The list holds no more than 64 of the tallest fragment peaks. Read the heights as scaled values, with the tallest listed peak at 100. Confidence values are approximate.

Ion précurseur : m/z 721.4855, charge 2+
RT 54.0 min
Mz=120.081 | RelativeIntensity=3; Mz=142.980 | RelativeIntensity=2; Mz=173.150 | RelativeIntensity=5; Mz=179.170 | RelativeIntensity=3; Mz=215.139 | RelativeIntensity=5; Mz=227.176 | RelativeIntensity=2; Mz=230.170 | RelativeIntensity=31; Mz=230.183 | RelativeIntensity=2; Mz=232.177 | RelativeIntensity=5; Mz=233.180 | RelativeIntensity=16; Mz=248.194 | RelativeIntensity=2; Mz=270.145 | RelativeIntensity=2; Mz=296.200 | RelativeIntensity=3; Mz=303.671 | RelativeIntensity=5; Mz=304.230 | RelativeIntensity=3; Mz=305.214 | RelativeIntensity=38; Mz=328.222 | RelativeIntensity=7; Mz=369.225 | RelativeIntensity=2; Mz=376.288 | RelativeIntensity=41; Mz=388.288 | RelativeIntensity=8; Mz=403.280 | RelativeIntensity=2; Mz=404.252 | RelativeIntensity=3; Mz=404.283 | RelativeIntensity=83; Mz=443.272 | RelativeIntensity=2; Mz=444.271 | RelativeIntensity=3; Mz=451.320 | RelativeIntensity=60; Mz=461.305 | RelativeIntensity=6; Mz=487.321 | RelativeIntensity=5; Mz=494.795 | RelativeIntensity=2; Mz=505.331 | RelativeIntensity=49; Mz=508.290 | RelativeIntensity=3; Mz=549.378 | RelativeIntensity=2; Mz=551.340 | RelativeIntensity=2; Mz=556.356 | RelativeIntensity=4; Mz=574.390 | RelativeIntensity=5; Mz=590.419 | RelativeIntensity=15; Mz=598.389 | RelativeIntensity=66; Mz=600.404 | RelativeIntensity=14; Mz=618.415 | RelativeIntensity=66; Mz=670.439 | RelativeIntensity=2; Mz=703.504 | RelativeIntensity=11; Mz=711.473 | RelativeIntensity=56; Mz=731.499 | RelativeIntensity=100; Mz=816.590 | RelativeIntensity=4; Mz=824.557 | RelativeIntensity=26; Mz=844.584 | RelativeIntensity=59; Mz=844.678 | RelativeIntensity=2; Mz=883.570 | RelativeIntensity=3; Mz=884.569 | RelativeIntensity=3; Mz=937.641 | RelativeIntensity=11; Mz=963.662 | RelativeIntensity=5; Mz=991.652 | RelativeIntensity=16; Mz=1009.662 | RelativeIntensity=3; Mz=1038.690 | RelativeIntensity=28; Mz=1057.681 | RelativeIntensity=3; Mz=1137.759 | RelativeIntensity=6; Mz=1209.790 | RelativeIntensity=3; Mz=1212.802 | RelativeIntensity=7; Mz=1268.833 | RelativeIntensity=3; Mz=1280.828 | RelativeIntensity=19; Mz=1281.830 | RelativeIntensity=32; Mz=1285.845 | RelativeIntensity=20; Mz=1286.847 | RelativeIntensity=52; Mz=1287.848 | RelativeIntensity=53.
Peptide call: (tmtpro)-VTLLLFK(tmtpro) 0.50; (tmtpro)-VTLIIFK(tmtpro) 0.50
Annotated peaks (best match): y1 451.320; y2 598.389; y3 711.473; y4 824.557; y5 937.641; y6 1038.690; b1 404.283; b2 505.331; b3 618.415; b4 731.499; b5 844.584; b6 991.652; b2-H2O 487.321; b3-H2O 600.404; a1 376.288; a3 590.419; a4 703.504; a5 816.590; a6 963.662; int(TL) 215.139; int(LL) 227.176; int(TLL) 328.222; imm. F 120.081; intact tag 305.214

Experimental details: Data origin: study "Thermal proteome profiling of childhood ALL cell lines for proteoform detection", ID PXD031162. The biological material was derived from Homo sapiens. Recorded for this sample: material: cells; health: childhood B cell precursor acute lymphoblastic leukemia; extract: soluble protein after heat treatment; fraction: 56. Enzyme: trypsin. These are HCD spectra acquired on Q Exactive HF.